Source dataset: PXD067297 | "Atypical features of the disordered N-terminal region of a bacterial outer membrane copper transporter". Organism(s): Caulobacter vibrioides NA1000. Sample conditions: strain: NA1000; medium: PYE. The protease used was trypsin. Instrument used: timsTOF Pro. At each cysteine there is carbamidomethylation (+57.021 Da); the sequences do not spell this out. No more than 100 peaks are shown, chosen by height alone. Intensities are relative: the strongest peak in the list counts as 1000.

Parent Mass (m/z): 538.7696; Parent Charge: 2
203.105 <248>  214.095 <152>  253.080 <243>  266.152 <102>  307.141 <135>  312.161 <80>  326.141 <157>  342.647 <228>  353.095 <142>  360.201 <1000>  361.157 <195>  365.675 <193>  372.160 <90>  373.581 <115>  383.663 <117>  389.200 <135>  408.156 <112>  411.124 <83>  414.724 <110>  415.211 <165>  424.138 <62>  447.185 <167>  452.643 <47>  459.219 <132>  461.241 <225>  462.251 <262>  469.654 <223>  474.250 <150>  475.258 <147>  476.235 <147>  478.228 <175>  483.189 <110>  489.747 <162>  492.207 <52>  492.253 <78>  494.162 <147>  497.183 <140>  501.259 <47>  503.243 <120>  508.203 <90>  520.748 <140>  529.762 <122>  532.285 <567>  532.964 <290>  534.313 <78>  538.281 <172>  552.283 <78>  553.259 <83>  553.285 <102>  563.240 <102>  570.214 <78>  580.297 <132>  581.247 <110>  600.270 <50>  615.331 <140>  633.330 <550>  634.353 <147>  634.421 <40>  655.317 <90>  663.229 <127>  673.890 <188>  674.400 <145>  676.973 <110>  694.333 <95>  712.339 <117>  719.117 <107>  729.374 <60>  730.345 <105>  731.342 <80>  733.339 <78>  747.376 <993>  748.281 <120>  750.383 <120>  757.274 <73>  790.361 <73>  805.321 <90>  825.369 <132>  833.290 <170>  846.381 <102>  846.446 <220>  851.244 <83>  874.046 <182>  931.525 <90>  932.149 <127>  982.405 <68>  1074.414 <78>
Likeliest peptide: ETVNTATGQR - almost certain, 99%
Modified residues: none; Calculated mass: 1075.5258 Da; Precursor error: -1.1 ppm; Bonds covered: 6 of 9; Protein's organism: Caulobacter vibrioides; Cleavage: one end was not made by the enzyme
Identified fragments:
y3	360.201
y5	532.285
y6	633.330
y7	747.376
y8	846.446
y9^2	474.250
y7-NH3	730.345
y7-NH3^2	365.675
y8-H2O^2	414.724
y8-NH3^2	415.211
a2	203.105
precursor-H2O^2	529.762
y7-NH3 iso1	731.342